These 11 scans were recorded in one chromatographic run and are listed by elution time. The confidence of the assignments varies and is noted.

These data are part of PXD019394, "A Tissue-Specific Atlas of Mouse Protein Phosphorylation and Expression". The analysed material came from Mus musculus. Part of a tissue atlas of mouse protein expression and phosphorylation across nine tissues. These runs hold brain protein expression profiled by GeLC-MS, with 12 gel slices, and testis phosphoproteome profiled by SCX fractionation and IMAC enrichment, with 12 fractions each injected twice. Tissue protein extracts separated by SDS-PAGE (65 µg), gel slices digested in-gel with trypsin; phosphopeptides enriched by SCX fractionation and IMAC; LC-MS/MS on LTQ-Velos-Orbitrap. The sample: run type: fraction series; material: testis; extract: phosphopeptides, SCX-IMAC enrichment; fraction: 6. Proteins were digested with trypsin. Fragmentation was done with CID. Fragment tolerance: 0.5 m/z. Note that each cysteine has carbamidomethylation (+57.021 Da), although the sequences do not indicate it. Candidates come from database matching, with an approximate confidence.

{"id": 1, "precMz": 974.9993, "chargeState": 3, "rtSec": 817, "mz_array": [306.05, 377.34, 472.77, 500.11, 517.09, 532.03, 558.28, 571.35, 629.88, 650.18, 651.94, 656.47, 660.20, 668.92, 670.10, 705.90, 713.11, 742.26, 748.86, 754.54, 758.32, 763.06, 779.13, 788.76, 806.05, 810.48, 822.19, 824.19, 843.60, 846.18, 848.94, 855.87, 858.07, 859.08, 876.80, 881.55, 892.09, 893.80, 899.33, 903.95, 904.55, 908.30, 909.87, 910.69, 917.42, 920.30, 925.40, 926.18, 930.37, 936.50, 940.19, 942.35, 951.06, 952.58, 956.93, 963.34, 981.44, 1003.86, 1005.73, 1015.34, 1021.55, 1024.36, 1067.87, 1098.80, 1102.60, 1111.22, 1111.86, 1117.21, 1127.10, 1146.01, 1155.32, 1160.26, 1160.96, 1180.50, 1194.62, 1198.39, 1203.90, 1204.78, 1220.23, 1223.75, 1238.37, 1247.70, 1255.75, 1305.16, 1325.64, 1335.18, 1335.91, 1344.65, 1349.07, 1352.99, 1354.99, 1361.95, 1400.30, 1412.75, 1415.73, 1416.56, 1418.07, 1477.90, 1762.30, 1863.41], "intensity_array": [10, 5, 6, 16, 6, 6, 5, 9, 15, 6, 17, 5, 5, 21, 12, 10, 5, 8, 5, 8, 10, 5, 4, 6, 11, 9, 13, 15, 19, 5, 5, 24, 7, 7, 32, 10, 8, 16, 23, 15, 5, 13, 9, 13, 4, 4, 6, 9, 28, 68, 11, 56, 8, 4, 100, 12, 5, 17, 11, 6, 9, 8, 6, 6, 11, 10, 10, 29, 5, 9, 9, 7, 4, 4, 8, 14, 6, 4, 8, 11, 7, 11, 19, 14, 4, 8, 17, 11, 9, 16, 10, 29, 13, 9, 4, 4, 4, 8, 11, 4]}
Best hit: VTNDSSSSSSSSSSDS[Phospho]DS[Phospho]DGEEHDSDR
How sure: moderate
Alternatives: VTNDSSSSSSSSSSDS[Phospho]DSDGEEHDS[Phospho]DR (very low)
Localization is not certain.
Fragment annotation (first sequence): 377.34 -> y3 +SDR; 758.32 -> y6 +EHD; 472.77 -> y8++ +GE; 855.87 -> y14++; 899.33 -> y15++ +S; 1117.21 -> y20++; 1160.26 -> y21++ +S; 1203.90 -> y22++ +S; 1247.70 -> y23++ +S; 1305.16 -> y24++ +D; 1361.95 -> y25++ +N; 908.30 -> y25+++; 1412.75 -> y26++ +T; 517.09 -> b5; 952.58 -> b10; 1415.73 -> b15; 705.90 -> y12-H3PO4++; 893.80 -> y16-H3PO4++; 1024.36 -> y19-H3PO4++; 1067.87 -> y20-H3PO4++; 1198.39 -> y23-H3PO4++; 1238.37 -> y23-H2O++; 1352.99 -> y25-H2O++; 500.11 -> b5-NH3; 1098.80 -> b22-H3PO4++; 942.35 -> precursor-H3PO4+++; 1416.56 -> b15 M+1

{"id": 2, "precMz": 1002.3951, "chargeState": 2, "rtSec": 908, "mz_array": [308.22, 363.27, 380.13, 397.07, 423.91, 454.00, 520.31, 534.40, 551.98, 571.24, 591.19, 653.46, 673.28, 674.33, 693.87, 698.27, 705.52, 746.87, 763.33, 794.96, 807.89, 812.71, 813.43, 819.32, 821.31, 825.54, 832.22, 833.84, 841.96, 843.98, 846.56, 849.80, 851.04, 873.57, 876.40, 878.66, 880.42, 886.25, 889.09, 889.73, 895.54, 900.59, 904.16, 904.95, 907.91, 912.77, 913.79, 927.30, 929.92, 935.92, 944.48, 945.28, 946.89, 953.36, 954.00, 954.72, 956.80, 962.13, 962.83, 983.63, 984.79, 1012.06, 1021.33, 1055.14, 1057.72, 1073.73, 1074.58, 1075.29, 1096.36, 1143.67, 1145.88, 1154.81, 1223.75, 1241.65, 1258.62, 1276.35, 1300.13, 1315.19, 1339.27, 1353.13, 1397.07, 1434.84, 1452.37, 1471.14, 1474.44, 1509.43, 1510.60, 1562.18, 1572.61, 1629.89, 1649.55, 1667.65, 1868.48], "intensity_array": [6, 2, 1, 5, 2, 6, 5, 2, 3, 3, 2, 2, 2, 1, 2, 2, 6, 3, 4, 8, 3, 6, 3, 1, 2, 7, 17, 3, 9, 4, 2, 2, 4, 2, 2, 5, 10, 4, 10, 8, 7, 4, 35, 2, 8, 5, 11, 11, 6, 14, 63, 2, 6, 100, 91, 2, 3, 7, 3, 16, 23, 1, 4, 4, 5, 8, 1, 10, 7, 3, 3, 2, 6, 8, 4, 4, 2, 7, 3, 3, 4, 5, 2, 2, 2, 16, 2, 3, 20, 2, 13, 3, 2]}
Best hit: KQS[Phospho]AGPNS[Phospho]PTGGGGGGGSGGTR
How sure: very high
Alternatives: n/a
Formula: C71H120N28O36P2 | Matched intensity: 25% | Stretches of unproven order: K1-N7, S8-T10, G16-R22
Fragment annotation: 591.19 -> y7; 705.52 -> y9 +GG; 876.40 -> y12 +GGG; 1241.65 -> y15 +S[Phospho]PT; 763.33 -> b7; 1143.67 -> y15-H3PO4; 1649.55 -> y20-H3PO4; 825.54 -> y20-H3PO4++; 397.07 -> b4-H3PO4; 832.22 -> b8-H3PO4; 1258.62 -> b14-H3PO4; 1509.43 -> y18 or b17-H2O; 953.36 -> precursor-H3PO4++

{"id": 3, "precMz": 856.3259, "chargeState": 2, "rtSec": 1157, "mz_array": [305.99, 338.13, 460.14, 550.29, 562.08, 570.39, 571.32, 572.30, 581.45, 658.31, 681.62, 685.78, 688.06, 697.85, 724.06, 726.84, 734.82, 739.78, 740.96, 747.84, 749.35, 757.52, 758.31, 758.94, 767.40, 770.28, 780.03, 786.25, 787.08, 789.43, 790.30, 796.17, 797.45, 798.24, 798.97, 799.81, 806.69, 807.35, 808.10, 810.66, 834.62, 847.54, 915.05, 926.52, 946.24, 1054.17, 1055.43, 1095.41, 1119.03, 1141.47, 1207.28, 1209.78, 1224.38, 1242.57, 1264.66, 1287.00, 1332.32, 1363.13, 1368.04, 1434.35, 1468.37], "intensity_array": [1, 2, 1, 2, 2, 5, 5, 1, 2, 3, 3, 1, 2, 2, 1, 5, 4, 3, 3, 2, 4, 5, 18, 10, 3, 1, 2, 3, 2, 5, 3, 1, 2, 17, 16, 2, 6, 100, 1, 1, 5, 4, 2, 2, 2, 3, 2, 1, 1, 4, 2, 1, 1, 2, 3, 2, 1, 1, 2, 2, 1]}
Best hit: NEKS[Phospho]EEEQSSAS[Phospho]VK
How sure: low
Alternatives: NEKS[Phospho]EEEQSS[Phospho]ASVK (very low); NEKS[Phospho]EEEQS[Phospho]SASVK (very low)
Localization is not certain.
Fragment annotation (first sequence): 658.31 -> y6; 786.25 -> y7 +Q; 797.45 -> b6; 926.52 -> b7 +E; 1141.47 -> b9 +QS; 1242.57 -> y11-H3PO4; 570.39 -> b5-H3PO4; 807.35 -> precursor-H3PO4++; 847.54 -> precursor-H2O++

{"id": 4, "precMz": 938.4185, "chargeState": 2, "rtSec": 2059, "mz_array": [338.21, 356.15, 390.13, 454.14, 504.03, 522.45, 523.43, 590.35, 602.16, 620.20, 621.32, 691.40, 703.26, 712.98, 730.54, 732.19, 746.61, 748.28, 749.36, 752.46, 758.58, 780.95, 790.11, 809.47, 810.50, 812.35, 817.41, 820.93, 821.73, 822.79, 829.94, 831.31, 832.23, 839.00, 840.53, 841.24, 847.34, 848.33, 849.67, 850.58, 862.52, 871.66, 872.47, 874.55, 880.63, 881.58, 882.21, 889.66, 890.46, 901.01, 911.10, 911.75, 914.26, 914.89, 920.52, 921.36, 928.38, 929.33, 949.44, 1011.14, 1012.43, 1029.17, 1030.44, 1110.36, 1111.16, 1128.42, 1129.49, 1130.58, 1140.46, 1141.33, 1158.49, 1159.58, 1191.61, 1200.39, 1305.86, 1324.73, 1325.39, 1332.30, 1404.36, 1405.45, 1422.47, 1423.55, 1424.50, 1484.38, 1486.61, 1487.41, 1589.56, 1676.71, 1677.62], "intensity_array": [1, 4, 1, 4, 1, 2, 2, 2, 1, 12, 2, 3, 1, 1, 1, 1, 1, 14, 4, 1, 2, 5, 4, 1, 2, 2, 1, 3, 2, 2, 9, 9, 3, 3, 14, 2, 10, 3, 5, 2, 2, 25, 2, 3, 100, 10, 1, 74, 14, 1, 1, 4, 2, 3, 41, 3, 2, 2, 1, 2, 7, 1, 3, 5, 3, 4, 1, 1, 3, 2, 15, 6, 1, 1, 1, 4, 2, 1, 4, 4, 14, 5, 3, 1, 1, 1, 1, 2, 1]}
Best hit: KASS[Phospho]PS[Phospho]PLTVGTAESQR
How sure: very high
Alternatives: n/a
Formula: C71H124N22O33P2 | Matched intensity: 40% | Stretches of unproven order: S3-S4, P7-L8, T12-R17
Fragment annotation: 691.40 -> y6; 748.28 -> y7 +G; 847.34 -> y8 +V; 1158.49 -> y11 +PLT; 1325.39 -> y12 +S[Phospho]; 1422.47 -> y13 +P; 839.00 -> y15++ +SS[Phospho]; 874.55 -> y16++ +A; 454.14 -> b4; 928.38 -> b8; 1128.42 -> b10 +TV; 1140.46 -> y11-H2O; 1324.73 -> y13-H3PO4; 829.94 -> y15-H2O++; 356.15 -> b4-H3PO4; 620.20 -> b6-H3PO4; 1012.43 -> b9-NH3; 1030.44 -> b10-H3PO4; 1110.36 -> b10-H2O; 889.66 -> precursor-H3PO4++; 621.32 -> b6-H3PO4 M+1; 749.36 -> y7 M+1; 848.33 -> y8 M+1; 1129.49 -> b10 M+1; 1141.33 -> y11-H2O M+1; 1159.58 -> y11 M+1; 1423.55 -> y13 M+1

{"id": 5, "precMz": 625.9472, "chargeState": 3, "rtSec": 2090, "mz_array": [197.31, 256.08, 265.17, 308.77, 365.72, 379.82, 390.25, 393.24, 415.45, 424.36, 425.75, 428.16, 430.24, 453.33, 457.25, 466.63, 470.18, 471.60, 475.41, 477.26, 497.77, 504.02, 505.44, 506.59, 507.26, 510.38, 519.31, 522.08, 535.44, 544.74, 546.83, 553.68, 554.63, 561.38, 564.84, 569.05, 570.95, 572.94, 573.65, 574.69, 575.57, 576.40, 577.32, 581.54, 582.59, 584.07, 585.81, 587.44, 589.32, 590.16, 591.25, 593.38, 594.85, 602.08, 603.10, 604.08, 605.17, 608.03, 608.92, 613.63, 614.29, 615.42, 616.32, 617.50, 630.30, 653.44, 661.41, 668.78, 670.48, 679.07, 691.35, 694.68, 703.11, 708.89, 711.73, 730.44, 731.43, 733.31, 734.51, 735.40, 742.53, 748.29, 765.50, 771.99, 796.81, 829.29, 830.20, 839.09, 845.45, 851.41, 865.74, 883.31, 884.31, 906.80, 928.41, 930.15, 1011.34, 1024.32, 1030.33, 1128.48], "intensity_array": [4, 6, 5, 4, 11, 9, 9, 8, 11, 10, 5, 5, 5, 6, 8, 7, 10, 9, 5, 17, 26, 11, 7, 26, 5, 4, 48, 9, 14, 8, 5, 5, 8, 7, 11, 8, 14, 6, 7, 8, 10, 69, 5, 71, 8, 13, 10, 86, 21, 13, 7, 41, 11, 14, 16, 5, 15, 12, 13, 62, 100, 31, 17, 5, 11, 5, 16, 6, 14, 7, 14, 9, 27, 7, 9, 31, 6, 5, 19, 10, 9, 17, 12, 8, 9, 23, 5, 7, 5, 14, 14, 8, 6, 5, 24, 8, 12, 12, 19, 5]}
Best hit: KASS[Phospho]PS[Phospho]PLTVGTAESQR
How sure: moderate
Alternatives: KAS[Phospho]SPS[Phospho]PLTVGTAESQR (very low)
Localization is not certain.
Fragment annotation (first sequence): 390.25 -> y3 +SQR; 519.31 -> y4 +E; 691.35 -> y6 +TA; 748.29 -> y7 +G; 424.36 -> y8++ +V; 711.73 -> y13++; 839.09 -> y15++ +SS[Phospho]; 928.41 -> b8; 1128.48 -> b10 +TV; 564.84 -> b10++; 851.41 -> b16++; 614.29 -> y12-H3PO4++; 453.33 -> b5-H3PO4; 594.85 -> b12-H3PO4++; 630.30 -> b13-H3PO4++; 670.48 -> b13-H2O++

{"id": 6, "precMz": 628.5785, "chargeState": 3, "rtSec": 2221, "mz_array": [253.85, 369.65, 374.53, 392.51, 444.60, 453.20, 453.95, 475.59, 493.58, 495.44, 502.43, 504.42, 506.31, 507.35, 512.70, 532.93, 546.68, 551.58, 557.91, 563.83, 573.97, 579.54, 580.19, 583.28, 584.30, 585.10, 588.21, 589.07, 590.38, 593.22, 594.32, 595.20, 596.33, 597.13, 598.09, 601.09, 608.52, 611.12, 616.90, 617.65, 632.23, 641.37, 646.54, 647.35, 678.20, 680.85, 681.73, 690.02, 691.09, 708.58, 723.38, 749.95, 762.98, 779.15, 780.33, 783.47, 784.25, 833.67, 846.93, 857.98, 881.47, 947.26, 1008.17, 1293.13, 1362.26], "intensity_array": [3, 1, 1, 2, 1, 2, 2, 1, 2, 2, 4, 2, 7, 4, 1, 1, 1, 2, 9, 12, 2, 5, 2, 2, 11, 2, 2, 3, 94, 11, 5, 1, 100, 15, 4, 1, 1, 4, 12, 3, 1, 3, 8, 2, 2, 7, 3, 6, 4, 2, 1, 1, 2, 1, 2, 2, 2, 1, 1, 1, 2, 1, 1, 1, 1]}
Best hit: THSTSSS[Phospho]IGS[Phospho]GESPFSR
How sure: very low
Alternatives: THS[Phospho]TSSSIGS[Phospho]GESPFSR (very low); THSTSS[Phospho]SIGS[Phospho]GESPFSR (very low); THSTS[Phospho]SSIGS[Phospho]GESPFSR (very low)
Localization is not certain.
Fragment annotation (first sequence): 506.31 -> y4; 253.85 -> y4++; 593.22 -> y5 +S; 502.43 -> y9++; 646.54 -> b12++; 453.20 -> y9-H3PO4++; 584.30 -> b6-NH3; 392.51 -> b8-H3PO4++; 596.33 -> precursor-H3PO4+++; 585.10 -> b6-NH3 M+1; 594.32 -> y5 M+1

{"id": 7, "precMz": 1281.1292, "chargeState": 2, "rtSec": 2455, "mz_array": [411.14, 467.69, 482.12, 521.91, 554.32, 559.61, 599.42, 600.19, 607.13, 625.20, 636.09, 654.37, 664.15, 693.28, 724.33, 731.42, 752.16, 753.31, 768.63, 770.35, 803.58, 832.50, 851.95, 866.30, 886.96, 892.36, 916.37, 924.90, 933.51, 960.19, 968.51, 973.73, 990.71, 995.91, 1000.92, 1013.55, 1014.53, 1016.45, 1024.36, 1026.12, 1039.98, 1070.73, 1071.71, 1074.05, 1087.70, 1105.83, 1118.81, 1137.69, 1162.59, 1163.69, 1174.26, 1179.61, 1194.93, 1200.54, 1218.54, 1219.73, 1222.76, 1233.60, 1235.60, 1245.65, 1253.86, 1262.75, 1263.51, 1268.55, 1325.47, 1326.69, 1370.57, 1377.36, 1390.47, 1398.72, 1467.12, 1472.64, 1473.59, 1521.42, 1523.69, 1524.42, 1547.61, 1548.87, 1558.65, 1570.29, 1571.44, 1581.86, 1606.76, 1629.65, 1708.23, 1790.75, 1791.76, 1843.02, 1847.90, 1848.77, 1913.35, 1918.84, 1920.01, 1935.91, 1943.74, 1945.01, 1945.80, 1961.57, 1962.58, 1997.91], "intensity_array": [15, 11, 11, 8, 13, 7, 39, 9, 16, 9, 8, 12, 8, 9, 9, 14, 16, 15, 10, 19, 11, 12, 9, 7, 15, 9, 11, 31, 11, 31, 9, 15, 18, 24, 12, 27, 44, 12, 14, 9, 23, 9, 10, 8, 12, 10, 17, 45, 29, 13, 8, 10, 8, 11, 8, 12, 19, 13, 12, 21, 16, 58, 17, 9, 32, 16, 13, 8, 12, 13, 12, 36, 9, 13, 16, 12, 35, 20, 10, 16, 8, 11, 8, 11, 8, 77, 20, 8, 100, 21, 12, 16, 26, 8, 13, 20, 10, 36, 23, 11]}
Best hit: KIEIDNGDELTADFLYDEVHPK
How sure: low
Alternatives: n/a
Fragment annotation: 724.33 -> y6; 1262.75 -> y10; 1547.61 -> y13 +LTA; 924.90 -> y16++ +GDE; 599.42 -> b5; 770.35 -> b7 +NG; 1014.53 -> b9 +DE; 1935.91 -> b17-NH3

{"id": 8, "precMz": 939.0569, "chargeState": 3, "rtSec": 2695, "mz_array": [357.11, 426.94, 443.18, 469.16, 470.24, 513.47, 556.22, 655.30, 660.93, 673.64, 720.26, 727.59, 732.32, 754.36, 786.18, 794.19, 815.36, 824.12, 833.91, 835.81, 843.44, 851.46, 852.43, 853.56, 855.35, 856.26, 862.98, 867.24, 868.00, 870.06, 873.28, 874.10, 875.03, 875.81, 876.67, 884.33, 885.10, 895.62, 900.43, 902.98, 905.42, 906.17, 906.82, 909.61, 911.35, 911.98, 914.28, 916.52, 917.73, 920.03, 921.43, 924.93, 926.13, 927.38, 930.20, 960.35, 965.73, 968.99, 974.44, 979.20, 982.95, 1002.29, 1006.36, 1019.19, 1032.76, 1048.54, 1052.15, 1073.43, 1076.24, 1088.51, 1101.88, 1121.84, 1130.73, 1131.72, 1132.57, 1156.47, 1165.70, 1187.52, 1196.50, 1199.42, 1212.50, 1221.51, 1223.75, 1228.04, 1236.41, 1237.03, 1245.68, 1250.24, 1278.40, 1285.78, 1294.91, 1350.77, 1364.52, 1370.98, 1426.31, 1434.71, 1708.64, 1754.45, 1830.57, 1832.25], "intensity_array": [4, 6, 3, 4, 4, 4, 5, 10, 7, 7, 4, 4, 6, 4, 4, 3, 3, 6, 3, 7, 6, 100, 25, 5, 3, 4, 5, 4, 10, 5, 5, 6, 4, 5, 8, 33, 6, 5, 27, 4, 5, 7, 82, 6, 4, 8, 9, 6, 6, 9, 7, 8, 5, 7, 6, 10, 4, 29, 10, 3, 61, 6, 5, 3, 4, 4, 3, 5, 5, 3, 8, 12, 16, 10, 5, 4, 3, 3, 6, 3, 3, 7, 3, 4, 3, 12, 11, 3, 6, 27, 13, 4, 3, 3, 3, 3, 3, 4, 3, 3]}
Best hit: VQEEEEEEEGS[Phospho]NT[Phospho]SKVPVVSEAHL
How sure: low
Alternatives: VQEEEEEEEGS[Phospho]NTS[Phospho]KVPVVSEAHL (very low); VQEEEEEEEGSNT[Phospho]S[Phospho]KVPVVSEAHL (very low)
Localization is not certain.
Fragment annotation (first sequence): 556.22 -> y5; 655.30 -> y6 +V; 754.36 -> y7 +V; 851.46 -> y8 +P; 1294.91 -> y22++; 357.11 -> b3 +VQE; 873.28 -> b7; 1002.29 -> b8 +E; 982.95 -> b16++; 1130.73 -> b19++ +PVV; 1052.15 -> y19-H3PO4++; 1245.68 -> y22-H3PO4++; 1285.78 -> y22-H2O++; 855.35 -> b7-H2O; 884.33 -> b15-H3PO4++; 900.43 -> y23-H2O+++ or y23-NH3+++; 1121.84 -> b19-H2O++ or b19-NH3++; 906.82 -> precursor-H3PO4+++; 852.43 -> y8 M+1

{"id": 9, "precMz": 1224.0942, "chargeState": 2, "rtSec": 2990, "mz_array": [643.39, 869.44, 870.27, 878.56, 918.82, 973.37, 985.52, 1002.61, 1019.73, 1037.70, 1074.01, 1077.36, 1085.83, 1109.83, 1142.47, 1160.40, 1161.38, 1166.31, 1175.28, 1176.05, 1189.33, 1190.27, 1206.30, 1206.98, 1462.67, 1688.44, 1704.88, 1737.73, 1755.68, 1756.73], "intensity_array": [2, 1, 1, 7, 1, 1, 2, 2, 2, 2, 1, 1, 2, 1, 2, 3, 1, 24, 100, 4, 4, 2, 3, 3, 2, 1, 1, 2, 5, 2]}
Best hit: YLS[Phospho]FTPPEKDGFPSGTPALNTK
How sure: moderate
Alternatives: YLSFT[Phospho]PPEKDGFPSGTPALNTK (very low)
Localization is not certain.
Fragment annotation (first sequence): 643.39 -> y6; 985.52 -> y10; 1755.68 -> y17; 878.56 -> y17++; 1002.61 -> y19++ +FT; 1462.67 -> b12; 1160.40 -> b10-H3PO4; 1175.28 -> precursor-H3PO4++; 1161.38 -> b10-H3PO4 M+1; 1756.73 -> y17 M+1

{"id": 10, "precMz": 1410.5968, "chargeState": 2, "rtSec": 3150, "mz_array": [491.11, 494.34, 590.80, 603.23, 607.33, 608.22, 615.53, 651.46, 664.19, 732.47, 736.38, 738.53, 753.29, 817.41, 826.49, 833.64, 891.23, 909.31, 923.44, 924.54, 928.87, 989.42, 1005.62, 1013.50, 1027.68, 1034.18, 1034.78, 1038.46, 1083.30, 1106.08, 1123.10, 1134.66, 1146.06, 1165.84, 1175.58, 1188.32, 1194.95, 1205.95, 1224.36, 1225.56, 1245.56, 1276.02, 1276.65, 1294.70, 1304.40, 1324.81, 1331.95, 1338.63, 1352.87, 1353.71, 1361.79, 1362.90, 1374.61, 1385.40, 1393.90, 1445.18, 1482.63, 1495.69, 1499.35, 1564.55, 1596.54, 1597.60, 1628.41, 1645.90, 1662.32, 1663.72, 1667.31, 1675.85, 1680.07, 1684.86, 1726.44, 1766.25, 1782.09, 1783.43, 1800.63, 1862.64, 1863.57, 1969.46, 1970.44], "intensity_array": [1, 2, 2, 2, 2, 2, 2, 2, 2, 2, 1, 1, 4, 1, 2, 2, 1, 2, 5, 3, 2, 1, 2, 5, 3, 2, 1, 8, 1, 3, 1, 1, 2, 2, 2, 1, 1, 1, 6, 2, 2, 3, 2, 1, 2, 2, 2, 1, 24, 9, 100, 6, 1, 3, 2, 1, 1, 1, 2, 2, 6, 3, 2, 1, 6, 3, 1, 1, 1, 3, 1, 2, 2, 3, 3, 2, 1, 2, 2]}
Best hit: NGYGFVEFEDS[Phospho]RDADDAVYELNSK
How sure: very high
Alternatives: n/a
Formula: C119H171N30O48P | Matched intensity: 43% | Stretches of unproven order: N1-D13, A14-D15, A17-V18, Y19-K24
Fragment annotation: 753.29 -> y6; 923.44 -> y8 +AV; 1038.46 -> y9 +D; 1596.54 -> b13; 1276.02 -> y22-H3PO4++; 1361.79 -> precursor-H3PO4++; 924.54 -> y8 M+1; 1597.60 -> b13 M+1

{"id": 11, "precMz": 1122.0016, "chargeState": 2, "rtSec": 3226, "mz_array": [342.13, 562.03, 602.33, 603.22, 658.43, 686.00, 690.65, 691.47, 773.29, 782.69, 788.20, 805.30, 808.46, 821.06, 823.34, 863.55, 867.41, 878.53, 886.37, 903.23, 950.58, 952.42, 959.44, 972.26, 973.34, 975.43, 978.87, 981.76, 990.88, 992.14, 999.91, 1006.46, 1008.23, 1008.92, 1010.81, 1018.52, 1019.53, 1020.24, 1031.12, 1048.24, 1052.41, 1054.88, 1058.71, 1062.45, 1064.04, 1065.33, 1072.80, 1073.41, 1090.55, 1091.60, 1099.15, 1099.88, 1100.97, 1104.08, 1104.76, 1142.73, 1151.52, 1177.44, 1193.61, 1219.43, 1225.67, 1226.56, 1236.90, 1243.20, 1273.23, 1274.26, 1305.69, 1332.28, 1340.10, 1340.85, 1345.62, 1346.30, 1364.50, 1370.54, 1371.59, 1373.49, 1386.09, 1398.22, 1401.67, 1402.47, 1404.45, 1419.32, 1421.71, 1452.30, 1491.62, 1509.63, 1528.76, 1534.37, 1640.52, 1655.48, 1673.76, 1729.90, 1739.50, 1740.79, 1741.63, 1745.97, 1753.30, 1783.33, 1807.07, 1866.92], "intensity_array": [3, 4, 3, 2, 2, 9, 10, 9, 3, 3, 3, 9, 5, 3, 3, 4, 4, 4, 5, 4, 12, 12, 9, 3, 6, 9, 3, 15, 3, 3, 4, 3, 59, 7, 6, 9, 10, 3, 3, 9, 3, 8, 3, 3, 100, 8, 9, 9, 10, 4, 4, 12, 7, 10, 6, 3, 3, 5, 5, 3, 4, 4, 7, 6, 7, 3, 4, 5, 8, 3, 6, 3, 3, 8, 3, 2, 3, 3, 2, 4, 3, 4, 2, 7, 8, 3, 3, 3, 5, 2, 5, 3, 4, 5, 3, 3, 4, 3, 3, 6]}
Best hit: INPYMSS[Phospho]PCHIEMILTEK
How sure: moderate
Alternatives: INPYMS[Phospho]SPCHIEMILTEK (very low)
Localization is not certain.
Fragment annotation (first sequence): 863.55 -> y7; 1370.54 -> y11; 686.00 -> y11++; 1008.23 -> y16++; 1065.33 -> y17++ +N; 690.65 -> b11++; 1509.63 -> b12 +E; 1640.52 -> b13 +M; 1866.92 -> b15 +IL; 602.33 -> b5-NH3; 952.42 -> b8-H2O; 1491.62 -> b12-H2O; 975.43 -> b16-H2O++; 959.44 -> y8-NH3 or y16-H3PO4++; 1073.41 -> precursor-H3PO4++; 1371.59 -> y11 M+1